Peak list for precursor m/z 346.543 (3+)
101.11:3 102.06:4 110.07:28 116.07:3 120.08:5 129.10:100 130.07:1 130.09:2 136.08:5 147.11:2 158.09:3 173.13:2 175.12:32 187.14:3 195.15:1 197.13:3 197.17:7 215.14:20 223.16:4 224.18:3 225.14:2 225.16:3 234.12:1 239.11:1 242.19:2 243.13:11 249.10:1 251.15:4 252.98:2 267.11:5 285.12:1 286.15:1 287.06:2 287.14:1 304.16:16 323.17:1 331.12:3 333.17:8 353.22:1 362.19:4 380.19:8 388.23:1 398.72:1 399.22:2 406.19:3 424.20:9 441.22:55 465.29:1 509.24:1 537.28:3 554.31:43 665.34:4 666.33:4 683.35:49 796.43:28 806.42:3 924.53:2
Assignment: LKLEIHER
Certainty: 0.99
Intensity explained: 69%
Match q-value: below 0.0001
Neutral mass: 1036.607 Da
Explained peaks: y1 at 175.12; y2 at 304.16; y3 at 441.22; y4 at 554.31; y5 at 683.35; y6 at 796.43; y6++ at 398.72; y7 at 924.53; b2 at 242.19; y1-NH3 at 158.09; y2-H2O at 286.15; y2-NH3 at 287.14; y3-NH3 at 424.20; y4-NH3 at 537.28; y5-H2O at 665.34; y5-NH3 at 666.33; y5-H2O++ at 333.17; b2-H2O at 224.18; b2-NH3 at 225.16; int(LE-CO) at 215.14; int(IH-CO) at 223.16; int(HE-CO) at 239.11; int(LE) at 243.13; int(HE-H2O) at 249.10; int(IH) at 251.15; int(HE) at 267.11; int(EIH-H2O) at 362.19; int(EIH) at 380.19; int(EIHE) at 509.24; imm. K at 101.11; imm. E at 102.06; imm. H at 110.07

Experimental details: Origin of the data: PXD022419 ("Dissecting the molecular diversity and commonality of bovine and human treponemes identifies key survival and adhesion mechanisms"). Conditions of this sample: material: cell pellet. Enzyme used for proteolysis: trypsin. Source instrument: Q Exactive.